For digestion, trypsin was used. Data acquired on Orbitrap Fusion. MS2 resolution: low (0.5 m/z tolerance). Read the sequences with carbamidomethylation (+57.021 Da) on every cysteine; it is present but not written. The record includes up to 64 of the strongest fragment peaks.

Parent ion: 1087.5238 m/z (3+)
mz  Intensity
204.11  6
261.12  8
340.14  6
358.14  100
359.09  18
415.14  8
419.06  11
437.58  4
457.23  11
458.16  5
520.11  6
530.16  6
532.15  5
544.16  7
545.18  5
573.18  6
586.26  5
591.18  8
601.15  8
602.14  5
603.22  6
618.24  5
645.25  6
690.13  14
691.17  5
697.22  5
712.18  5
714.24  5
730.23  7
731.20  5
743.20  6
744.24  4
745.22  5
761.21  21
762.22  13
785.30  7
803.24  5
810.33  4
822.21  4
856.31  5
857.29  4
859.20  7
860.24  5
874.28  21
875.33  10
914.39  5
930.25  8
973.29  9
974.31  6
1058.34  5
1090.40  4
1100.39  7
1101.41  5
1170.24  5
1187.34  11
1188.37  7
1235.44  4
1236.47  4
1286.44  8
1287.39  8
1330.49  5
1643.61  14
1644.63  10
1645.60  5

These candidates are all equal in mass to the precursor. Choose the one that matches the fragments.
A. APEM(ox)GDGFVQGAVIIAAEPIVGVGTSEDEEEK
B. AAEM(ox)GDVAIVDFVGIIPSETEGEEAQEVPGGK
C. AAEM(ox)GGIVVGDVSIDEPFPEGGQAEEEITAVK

B fits best. Ion matches (b and y): 2 for A, 22 for B and 4 for C.

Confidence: almost certain, 99%
Labelled peaks: {"358.14": "y4", "761.21": "b8", "874.28": "b9", "359.09": "y4 isotope", "690.13": "b7", "1643.61": "y16", "762.22": "b8 isotope", "457.23": "y5", "419.06": "b4", "1644.63": "y16 isotope", "875.33": "b9 isotope", "973.29": "b10", "261.12": "y3", "591.18": "b6", "785.30": "y8", "1100.39": "y11", "730.23": "y14^2+", "204.11": "y2", "573.18": "b6-18", "340.14": "y4-18", "743.20": "b8-18", "974.31": "b10 isotope", "714.24": "y7", "697.22": "y7-17", "1101.41": "y11 isotope", "586.26": "y6", "691.17": "b7 isotope", "856.31": "b9-18", "1330.49": "y13", "914.39": "y9", "1235.44": "b12", "822.21": "y16^2+"}